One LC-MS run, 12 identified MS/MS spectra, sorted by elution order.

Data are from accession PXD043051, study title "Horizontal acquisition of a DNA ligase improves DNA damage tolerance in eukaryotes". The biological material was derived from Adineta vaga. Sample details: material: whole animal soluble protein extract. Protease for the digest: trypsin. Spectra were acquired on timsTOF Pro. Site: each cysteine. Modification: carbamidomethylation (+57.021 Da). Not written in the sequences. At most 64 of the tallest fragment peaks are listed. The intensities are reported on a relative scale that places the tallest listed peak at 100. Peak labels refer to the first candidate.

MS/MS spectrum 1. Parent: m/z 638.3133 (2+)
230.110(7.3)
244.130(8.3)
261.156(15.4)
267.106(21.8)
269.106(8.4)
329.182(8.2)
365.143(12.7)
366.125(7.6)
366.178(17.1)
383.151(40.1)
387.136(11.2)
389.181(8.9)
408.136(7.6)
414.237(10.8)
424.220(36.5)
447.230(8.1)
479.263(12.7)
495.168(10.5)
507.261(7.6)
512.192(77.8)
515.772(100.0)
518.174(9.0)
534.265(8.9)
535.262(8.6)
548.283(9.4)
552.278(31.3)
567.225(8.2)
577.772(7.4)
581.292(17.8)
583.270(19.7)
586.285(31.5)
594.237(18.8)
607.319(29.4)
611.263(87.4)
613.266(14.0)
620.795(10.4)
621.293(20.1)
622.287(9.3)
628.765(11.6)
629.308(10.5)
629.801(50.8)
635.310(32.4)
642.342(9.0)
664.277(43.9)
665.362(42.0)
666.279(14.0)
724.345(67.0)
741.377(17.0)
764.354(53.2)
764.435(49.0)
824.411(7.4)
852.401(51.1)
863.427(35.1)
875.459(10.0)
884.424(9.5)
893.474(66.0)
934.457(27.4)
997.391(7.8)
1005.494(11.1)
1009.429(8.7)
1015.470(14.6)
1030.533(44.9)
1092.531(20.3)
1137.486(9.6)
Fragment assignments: 244.130: y(2)-NH3, 261.156: y(2), 269.106: internal-MH, 365.143: b(3)-H2O, 366.125: b(3)-NH3, 366.178: internal-HEV, 383.151: b(3), 424.220: y(3), 479.263: internal-HEVL, 495.168: b(4)-NH3, 507.261: y(8)-NH3^2+, 512.192: b(4), 515.772: y(8)^2+, 534.265: y(4)-H2O, 552.278: y(4), 581.292: y(9)^2+, 583.270: a(5), 594.237: b(5)-NH3, 611.263: b(5), 629.308: precursor-H2O^2+, 629.801: precursor-NH3^2+, 665.362: y(5), 724.345: b(6), 764.435: y(6), 824.411: a(7), 852.401: b(7), 875.459: y(7)-H2O, 893.474: y(7), 1015.470: b(8), 1030.533: y(8)
Plausible peptides: {"NMHEVLQYNK": "99%"}
Cleavages seen: 8 of 9; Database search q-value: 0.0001

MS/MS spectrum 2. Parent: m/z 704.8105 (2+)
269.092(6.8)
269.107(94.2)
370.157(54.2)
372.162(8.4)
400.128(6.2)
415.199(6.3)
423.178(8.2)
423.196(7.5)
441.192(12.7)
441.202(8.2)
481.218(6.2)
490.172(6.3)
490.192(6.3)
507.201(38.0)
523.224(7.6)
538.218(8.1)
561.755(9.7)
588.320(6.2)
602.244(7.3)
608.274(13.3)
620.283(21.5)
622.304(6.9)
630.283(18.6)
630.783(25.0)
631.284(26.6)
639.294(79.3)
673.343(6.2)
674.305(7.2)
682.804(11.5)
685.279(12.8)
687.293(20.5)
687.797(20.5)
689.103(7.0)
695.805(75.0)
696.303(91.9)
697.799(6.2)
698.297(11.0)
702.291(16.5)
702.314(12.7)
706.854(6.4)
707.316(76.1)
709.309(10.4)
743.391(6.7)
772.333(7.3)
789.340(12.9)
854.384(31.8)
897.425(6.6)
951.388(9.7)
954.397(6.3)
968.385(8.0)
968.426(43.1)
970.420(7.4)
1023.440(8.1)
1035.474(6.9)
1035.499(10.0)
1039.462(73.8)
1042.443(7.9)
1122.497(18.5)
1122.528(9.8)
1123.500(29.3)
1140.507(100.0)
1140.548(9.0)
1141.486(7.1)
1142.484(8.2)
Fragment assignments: 269.107: b(2), 370.157: b(3), 423.178: b(4)-H2O, 441.192: b(4), 490.172: y(4)-NH3, 507.201: y(4), 538.218: b(5)-NH3, 561.755: y(10)-H2O^2+, 620.283: y(5), 630.283: y(11)-H2O^2+, 630.783: y(11)-NH3^2+, 631.284: y(11)-NH3^2+ 13C, 639.294: y(11)^2+, 674.305: a(6), 685.279: b(6)-NH3, 695.805: precursor-H2O^2+, 696.303: precursor-NH3^2+, 702.314: b(6), 707.316: y(6), 789.340: b(7), 854.384: y(7), 951.388: y(8)-NH3, 968.426: y(8), 1039.462: y(9), 1122.497: y(10)-H2O, 1123.500: y(10)-NH3, 1140.507: y(10)
Plausible peptides: {"MHTANFSIGCDR": "99%"}
Cleavages seen: 8 of 11; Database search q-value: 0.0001

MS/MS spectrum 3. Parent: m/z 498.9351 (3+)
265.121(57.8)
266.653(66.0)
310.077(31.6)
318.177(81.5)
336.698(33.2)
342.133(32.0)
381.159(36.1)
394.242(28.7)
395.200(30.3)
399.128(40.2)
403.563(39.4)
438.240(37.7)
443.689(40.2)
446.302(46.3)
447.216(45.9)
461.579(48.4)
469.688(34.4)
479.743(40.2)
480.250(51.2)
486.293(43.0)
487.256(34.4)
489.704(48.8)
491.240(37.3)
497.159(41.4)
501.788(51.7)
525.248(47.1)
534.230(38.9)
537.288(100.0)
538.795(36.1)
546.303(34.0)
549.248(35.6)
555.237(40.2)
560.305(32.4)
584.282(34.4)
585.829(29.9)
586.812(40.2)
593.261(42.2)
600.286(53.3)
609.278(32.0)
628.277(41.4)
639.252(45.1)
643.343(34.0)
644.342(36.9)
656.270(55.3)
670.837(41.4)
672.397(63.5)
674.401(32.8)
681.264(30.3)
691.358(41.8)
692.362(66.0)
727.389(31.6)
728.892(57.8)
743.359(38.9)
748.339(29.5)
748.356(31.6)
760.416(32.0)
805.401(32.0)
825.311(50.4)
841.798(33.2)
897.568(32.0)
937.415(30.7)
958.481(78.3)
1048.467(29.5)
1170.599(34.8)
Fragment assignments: 336.698: y(6)^2+, 446.302: y(4), 525.248: b(9)^2+, 537.288: y(9)^2+, 672.397: y(6), 691.358: y(12)^2+, 805.401: b(7)-H2O, 1170.599: y(10)
Plausible peptides: {"LPNPHYTPEISVK": "90%"}
Cleavages seen: 5 of 12; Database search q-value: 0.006

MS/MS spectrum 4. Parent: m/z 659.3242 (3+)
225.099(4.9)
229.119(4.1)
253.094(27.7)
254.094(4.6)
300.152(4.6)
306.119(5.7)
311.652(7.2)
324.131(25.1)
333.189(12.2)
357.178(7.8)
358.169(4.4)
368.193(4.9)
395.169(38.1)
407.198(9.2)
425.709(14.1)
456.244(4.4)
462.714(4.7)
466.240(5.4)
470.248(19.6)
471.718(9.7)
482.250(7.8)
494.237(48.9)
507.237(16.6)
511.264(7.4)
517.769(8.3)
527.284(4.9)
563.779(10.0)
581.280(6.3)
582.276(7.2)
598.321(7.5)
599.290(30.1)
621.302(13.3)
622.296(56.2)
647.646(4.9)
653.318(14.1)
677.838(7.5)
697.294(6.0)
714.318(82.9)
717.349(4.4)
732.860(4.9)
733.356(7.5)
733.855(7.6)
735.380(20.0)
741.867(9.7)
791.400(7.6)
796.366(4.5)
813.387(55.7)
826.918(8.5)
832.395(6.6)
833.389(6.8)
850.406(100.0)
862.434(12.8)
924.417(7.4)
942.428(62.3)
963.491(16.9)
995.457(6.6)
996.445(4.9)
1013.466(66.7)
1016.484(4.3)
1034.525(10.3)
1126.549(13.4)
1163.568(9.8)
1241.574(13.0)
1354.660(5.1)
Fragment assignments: 225.099: a(2), 229.119: internal-LD, 253.094: b(2), 300.152: y(5)^2+, 306.119: b(3)-H2O, 311.652: b(6)^2+, 324.131: b(3), 333.189: y(3), 357.178: internal-QLD, 368.193: b(7)^2+, 395.169: b(4), 407.198: y(7)^2+, 425.709: b(8)^2+, 456.244: internal-VQLD, 462.714: y(8)-H2O^2+, 466.240: a(5), 470.248: y(4), 471.718: y(8)^2+, 482.250: b(9)^2+, 494.237: b(5), 507.237: y(9)^2+, 517.769: b(10)^2+, 563.779: y(10)^2+, 581.280: y(5)-H2O, 599.290: y(5), 622.296: b(6), 653.318: precursor-H2O^3+, 677.838: y(12)^2+, 697.294: y(6)-NH3, 714.318: y(6), 732.860: y(13)-H2O^2+, 733.356: y(13)-NH3^2+, 733.855: y(13)-NH3^2+ 13C, 735.380: b(7), 741.867: y(13)^2+, 791.400: y(14)^2+, 796.366: y(7)-NH3, 813.387: y(7), 826.918: y(15)^2+, 832.395: b(8)-H2O, 833.389: b(8)-NH3, 850.406: b(8), 862.434: y(16)^2+, 924.417: y(8)-H2O, 942.428: y(8), 963.491: b(9), 995.457: y(9)-H2O, 996.445: y(9)-NH3, 1013.466: y(9), 1034.525: b(10), 1126.549: y(10), 1163.568: b(11), 1241.574: y(11), 1354.660: y(12)
Plausible peptides: {"DHAAVQLDIAEVDEHTGR": "99%"}
Cleavages seen: 14 of 17; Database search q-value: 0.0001

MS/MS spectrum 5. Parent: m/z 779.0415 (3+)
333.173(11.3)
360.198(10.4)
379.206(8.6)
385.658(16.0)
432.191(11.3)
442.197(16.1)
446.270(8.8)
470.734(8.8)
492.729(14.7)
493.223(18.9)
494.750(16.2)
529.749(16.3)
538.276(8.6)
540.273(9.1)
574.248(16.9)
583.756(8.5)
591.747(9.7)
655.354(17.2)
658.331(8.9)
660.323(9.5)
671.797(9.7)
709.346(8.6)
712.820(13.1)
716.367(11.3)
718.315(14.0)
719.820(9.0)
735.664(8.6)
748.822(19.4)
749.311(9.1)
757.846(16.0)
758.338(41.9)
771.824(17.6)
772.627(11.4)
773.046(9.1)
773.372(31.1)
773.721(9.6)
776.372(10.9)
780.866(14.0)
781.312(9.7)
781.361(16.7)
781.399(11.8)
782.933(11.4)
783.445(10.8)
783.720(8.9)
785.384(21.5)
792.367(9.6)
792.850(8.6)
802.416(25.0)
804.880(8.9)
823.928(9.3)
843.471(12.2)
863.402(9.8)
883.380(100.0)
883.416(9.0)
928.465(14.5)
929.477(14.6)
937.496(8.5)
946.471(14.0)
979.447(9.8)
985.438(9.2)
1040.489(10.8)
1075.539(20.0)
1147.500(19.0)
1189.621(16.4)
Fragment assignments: 360.198: y(3), 442.197: y(7)^2+, 492.729: y(8)^2+, 494.750: b(9)^2+, 529.749: b(10)-NH3^2+, 538.276: b(10)^2+, 574.248: y(9)^2+, 655.354: b(7), 758.338: y(12)-H2O^2+, 773.046: precursor-H2O^3+, 773.372: precursor-NH3^3+, 785.384: b(8)-NH3, 802.416: b(8), 883.380: y(7), 979.447: b(17)-H2O^2+, 1075.539: b(10), 1147.500: y(9)
Plausible peptides: {"KGQVGGQFWSIYTPCEHQGR": "90%"}
Cleavages seen: 8 of 19; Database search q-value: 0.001; Protein match: Dipeptidase (EDS130_LOCUS8539, A0A815SK45)

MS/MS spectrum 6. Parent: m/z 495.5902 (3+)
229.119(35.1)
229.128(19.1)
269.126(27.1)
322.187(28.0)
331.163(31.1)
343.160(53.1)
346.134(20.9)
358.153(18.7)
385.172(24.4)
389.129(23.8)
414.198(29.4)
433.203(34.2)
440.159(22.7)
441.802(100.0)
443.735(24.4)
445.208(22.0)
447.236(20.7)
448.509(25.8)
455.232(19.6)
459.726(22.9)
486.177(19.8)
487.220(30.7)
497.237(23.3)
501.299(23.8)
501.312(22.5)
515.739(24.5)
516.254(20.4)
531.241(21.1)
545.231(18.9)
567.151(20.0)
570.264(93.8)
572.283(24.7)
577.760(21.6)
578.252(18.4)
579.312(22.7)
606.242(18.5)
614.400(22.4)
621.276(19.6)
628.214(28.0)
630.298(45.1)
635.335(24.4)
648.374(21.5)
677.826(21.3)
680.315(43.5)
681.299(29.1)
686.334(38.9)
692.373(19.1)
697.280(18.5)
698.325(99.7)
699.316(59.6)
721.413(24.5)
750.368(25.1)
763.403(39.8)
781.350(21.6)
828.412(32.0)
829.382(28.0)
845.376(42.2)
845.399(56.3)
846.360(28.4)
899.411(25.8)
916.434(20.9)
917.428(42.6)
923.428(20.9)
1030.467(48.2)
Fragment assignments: 343.160: internal-DIN, 414.198: y(6)-H2O^2+, 433.203: y(3), 515.739: y(8)^2+, 570.264: y(4), 572.283: y(9)^2+, 621.276: y(10)-NH3^2+, 677.826: y(11)-NH3^2+, 680.315: y(5)-H2O, 681.299: y(5)-NH3, 686.334: y(11)^2+, 698.325: y(5), 845.399: y(6), 899.411: y(7)-NH3, 916.434: y(7), 1030.467: y(8)
Plausible peptides: {"LIDINAFQHEER": "98%"}
Cleavages seen: 8 of 11; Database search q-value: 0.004

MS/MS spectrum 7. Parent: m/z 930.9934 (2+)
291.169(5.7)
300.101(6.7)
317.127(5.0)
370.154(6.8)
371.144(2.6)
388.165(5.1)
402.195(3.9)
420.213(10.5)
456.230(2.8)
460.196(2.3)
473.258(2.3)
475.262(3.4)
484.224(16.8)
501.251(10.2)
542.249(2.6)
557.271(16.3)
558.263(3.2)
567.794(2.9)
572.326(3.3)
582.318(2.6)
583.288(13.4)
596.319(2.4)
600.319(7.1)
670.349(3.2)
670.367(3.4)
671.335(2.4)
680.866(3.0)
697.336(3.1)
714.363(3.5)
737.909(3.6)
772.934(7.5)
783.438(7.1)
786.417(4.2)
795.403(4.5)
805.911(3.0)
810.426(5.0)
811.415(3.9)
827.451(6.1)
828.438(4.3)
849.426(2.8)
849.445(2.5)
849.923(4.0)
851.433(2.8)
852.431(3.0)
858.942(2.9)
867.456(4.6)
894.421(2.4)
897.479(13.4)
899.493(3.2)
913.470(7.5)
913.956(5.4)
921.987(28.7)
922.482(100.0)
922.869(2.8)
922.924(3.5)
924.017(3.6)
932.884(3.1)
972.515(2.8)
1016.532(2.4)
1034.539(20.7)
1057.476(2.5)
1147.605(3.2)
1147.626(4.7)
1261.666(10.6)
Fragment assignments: 291.169: y(3), 300.101: b(3)-NH3, 317.127: b(3), 370.154: b(4)-H2O, 371.144: b(4)-NH3, 388.165: b(4), 402.195: y(4)-H2O, 420.213: y(4), 473.258: a(5), 484.224: b(5)-NH3, 501.251: b(5), 557.271: y(5), 572.326: a(6), 582.318: b(6)-H2O, 583.288: b(6)-NH3, 596.319: b(11)^2+, 600.319: b(6), 670.349: y(6), 680.866: y(12)^2+, 697.336: b(7)-NH3, 714.363: b(7), 772.934: y(14)^2+, 783.438: y(7), 805.911: b(15)-NH3^2+, 810.426: b(8)-NH3, 827.451: b(8), 849.426: b(16)-NH3^2+, 849.923: b(16)-NH3^2+ 13C, 897.479: y(8), 921.987: precursor-H2O^2+, 922.482: precursor-NH3^2+, 1016.532: y(9)-H2O, 1034.539: y(9), 1147.626: y(10), 1261.666: y(11)
Plausible peptides: {"QGMALVNIHNILHEGSK": "99%"}
Cleavages seen: 12 of 16; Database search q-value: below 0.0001

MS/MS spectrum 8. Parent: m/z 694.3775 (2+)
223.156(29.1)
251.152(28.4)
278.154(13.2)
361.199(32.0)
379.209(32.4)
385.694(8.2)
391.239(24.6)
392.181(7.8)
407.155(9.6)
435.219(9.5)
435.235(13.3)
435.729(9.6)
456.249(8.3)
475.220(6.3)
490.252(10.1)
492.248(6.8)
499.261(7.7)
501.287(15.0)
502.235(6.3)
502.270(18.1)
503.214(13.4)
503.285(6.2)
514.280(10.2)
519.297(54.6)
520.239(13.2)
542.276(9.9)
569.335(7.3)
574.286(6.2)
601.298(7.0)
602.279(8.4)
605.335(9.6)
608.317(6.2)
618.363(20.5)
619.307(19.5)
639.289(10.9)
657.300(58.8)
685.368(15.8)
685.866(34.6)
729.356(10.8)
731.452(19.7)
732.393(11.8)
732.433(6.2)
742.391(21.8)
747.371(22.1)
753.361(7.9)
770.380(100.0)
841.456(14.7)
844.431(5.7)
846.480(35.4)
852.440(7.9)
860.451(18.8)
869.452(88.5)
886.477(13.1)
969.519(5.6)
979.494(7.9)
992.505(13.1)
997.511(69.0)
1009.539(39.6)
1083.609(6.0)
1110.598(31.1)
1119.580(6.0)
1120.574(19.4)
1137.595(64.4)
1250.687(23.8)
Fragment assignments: 223.156: a(2), 251.152: b(2), 278.154: y(2), 361.199: b(3)-H2O, 379.209: b(3), 385.694: b(6)^2+, 391.239: y(3), 392.181: internal-YDL, 407.155: internal-QYD, 435.235: b(7)^2+, 456.249: internal-DLVQ, 490.252: b(8)-H2O^2+, 499.261: b(8)^2+, 501.287: y(4)-H2O, 502.270: y(4)-NH3, 514.280: a(4), 519.297: y(4), 520.239: internal-LQYD, 542.276: b(4), 618.363: y(5), 639.289: b(5)-H2O, 657.300: b(5), 685.368: precursor-H2O^2+, 685.866: precursor-NH3^2+, 731.452: y(6), 742.391: a(6), 753.361: b(6)-NH3, 770.380: b(6), 841.456: a(7), 846.480: y(7), 852.440: b(7)-NH3, 869.452: b(7), 969.519: a(8), 979.494: b(8)-H2O, 992.505: y(8)-NH3, 997.511: b(8), 1009.539: y(8), 1110.598: b(9), 1119.580: y(9)-H2O, 1120.574: y(9)-NH3, 1137.595: y(9), 1250.687: y(10)
Plausible peptides: {"HLQYDLVQLMK": "99%"}
Cleavages seen: 9 of 10; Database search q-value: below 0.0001

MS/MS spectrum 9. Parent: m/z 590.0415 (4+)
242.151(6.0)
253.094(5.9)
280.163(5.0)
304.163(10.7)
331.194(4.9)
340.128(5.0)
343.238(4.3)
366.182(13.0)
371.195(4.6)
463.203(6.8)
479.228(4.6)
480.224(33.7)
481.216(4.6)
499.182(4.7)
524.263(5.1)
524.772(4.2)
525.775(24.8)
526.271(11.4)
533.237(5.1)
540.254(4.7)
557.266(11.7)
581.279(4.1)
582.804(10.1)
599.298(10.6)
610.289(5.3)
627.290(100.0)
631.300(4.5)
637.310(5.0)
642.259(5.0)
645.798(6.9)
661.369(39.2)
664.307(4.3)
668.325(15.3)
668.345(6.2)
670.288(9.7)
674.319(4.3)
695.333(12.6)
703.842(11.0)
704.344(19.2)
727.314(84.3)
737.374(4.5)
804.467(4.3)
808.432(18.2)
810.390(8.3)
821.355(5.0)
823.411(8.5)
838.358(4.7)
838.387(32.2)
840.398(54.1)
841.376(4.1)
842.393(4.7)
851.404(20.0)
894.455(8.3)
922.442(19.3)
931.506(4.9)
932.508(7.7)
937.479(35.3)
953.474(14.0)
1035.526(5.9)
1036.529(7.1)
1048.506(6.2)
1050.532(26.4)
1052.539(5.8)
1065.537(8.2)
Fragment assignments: 242.151: internal-LAG, 253.094: b(2), 304.163: y(2), 366.182: b(3), 463.203: b(4)-NH3, 480.224: b(4), 525.775: y(9)^2+, 533.237: y(4), 599.298: a(5), 627.290: b(5), 631.300: y(11)-NH3^2+, 645.798: b(12)-NH3^2+, 668.325: y(12)^2+, 670.288: y(5), 695.333: y(13)-NH3^2+, 703.842: y(13)^2+, 727.314: y(6), 810.390: a(7), 821.355: b(7)-NH3, 838.387: b(7), 840.398: y(7), 953.474: y(8), 1050.532: y(9)
Plausible peptides: {"DHLNFPNLAGNNPLIGHNDER": "99%"}
Cleavages seen: 14 of 20; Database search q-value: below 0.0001

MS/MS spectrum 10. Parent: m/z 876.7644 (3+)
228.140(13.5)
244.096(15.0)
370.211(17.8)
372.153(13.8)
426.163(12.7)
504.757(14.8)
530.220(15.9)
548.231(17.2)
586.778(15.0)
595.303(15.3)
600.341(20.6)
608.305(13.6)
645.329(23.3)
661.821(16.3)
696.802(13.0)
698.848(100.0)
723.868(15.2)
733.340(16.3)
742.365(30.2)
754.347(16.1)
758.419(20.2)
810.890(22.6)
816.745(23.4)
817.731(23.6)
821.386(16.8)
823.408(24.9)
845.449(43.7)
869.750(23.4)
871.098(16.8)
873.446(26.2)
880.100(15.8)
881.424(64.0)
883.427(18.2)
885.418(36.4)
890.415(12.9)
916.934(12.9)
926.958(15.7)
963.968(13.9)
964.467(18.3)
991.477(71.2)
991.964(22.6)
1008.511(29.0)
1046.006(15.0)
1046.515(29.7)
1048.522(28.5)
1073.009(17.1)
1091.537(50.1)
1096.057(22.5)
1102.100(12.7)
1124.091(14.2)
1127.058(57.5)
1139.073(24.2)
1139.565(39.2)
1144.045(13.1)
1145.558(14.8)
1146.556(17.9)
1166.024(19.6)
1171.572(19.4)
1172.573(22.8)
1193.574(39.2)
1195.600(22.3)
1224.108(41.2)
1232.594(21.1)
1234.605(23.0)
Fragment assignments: 504.757: y(8)^2+, 645.329: y(5), 698.848: y(12)^2+, 742.365: y(13)^2+, 758.419: y(6), 810.890: b(14)^2+, 845.449: y(7), 871.098: precursor-NH3^3+, 883.427: b(15)-H2O^2+, 885.418: b(7), 991.477: y(8)-NH3, 1008.511: y(8), 1145.558: b(9), 1146.556: b(9) 13C, 1171.572: y(9), 1172.573: y(9) 13C, 1232.594: b(10)
Plausible peptides: {"VHEIYNEFLSPGAYYSINIDQR": "90%"}
Cleavages seen: 8 of 21; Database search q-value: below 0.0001

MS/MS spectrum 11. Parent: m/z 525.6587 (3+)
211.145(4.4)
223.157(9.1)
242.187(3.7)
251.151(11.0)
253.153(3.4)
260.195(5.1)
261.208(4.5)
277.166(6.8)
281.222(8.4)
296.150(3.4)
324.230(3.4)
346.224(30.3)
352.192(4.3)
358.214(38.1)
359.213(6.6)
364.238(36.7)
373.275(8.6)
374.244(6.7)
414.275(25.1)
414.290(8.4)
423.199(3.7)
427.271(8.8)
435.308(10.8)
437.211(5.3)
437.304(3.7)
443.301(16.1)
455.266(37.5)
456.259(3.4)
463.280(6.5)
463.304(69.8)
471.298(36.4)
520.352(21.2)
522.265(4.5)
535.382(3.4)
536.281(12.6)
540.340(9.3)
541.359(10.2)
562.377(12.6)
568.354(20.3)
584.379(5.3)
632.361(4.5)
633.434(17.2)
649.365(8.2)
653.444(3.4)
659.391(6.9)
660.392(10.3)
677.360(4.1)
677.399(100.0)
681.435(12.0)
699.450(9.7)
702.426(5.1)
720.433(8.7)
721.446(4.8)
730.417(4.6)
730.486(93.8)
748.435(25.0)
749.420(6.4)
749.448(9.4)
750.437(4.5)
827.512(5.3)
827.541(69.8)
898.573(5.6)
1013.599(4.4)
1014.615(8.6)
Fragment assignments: 211.145: internal-PL, 223.157: a(2), 242.187: y(2)-H2O, 251.151: b(2), 260.195: y(2), 346.224: b(3)-H2O, 358.214: internal-PLF, 364.238: b(3), 373.275: y(3), 374.244: internal-LFI, 414.275: y(7)^2+, 435.308: a(4), 455.266: internal-PPLF, 463.304: b(4), 471.298: internal-PLFI, 520.352: y(4), 562.377: b(5), 568.354: internal-PPLFI, 584.379: internal-PLFIL, 633.434: y(5), 659.391: b(6)-H2O, 677.399: b(6), 681.435: internal-PPLFIL, 730.417: b(7)-H2O, 730.486: y(6), 748.435: b(7), 827.541: y(7), 898.573: y(8), 1013.599: y(9)
Plausible peptides: {"HLLVVDAPPLFILK": "99%"}
Cleavages seen: 11 of 13; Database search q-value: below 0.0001

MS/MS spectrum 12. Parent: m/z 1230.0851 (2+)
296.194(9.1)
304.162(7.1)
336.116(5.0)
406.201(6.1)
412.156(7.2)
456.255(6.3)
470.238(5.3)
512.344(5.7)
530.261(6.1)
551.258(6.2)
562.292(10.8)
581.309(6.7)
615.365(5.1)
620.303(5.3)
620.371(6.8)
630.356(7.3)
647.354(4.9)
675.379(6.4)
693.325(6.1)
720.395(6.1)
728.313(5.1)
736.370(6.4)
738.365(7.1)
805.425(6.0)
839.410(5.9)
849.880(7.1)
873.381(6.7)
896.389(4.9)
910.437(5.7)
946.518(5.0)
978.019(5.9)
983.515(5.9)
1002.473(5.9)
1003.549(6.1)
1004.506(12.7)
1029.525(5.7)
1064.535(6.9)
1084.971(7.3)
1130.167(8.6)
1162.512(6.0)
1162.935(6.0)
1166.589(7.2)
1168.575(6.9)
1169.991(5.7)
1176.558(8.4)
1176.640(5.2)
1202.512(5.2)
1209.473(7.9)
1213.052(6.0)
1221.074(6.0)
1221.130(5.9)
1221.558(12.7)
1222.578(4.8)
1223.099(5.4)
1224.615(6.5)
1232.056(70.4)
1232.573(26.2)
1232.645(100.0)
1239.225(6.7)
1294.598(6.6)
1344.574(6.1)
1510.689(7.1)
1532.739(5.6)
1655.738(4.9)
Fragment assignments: 336.116: b(3), 562.292: b(5), 675.379: b(6), 1002.473: y(9), 1221.074: precursor-H2O^2+, 1221.558: precursor-NH3^2+, 1294.598: b(11), 1655.738: y(14)
Plausible peptides: {"YGDLIIEFDVEYPNSLNSDQK": "90%"}
Cleavages seen: 6 of 20; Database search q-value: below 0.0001